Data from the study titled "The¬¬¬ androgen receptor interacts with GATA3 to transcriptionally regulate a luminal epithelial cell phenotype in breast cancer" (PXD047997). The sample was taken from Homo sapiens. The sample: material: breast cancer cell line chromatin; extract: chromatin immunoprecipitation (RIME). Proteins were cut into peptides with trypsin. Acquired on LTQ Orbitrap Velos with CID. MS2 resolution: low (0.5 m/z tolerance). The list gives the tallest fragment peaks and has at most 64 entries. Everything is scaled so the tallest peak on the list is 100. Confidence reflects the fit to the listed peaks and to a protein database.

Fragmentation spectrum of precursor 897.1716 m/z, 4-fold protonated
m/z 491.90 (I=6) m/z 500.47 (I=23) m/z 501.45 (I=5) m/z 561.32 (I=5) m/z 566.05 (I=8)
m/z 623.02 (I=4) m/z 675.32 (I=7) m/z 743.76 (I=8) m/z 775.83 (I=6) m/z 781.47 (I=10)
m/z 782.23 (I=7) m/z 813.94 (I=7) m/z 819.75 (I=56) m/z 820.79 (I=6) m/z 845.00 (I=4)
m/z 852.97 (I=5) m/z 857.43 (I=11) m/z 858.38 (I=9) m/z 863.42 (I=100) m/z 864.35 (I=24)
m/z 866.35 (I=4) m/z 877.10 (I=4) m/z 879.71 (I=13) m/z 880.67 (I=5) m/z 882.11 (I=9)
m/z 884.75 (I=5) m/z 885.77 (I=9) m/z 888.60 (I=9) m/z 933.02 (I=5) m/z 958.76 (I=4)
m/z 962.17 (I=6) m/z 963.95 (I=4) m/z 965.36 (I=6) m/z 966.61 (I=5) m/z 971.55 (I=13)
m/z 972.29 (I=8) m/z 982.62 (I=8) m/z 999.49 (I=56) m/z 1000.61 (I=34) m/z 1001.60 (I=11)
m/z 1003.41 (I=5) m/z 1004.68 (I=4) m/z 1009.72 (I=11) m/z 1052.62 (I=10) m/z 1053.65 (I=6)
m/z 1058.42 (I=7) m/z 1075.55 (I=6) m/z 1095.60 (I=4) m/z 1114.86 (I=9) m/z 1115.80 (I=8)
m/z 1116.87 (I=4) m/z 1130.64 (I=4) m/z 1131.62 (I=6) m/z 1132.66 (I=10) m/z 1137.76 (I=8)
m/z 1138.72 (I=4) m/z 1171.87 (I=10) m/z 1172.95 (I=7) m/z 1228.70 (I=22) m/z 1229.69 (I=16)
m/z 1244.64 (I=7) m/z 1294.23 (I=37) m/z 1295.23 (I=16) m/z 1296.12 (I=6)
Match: ADAQQN[Deamidated]KFN[Deamidated]KDQQSAFYEILNMPNLNEEQR [long shot]; else ADAQQN[Deamidated]KFNKDQ[Deamidated]QSAFYEILNMPNLNEEQR [long shot]; else ADAQQN[Deamidated]KFNKDQQ[Deamidated]SAFYEILNMPNLNEEQR [long shot]; else ADAQQNKFN[Deamidated]KDQQ[Deamidated]SAFYEILNMPNLNEEQR [long shot]
The peaks do not settle the modification site.
Measured neutral mass: 3584.657 Da
Identified fragments, assuming the first:
863.42 → b22+++
999.49 → y8
819.75 → b21+++
1294.23 → b22++
1000.61 → y8 isotope
500.47 → y8++
1228.70 → b21++
1171.87 → b20++
781.47 → b20+++
882.11 → y14++
1114.86 → b19++
675.32 → y5
1058.42 → b18++
561.32 → y4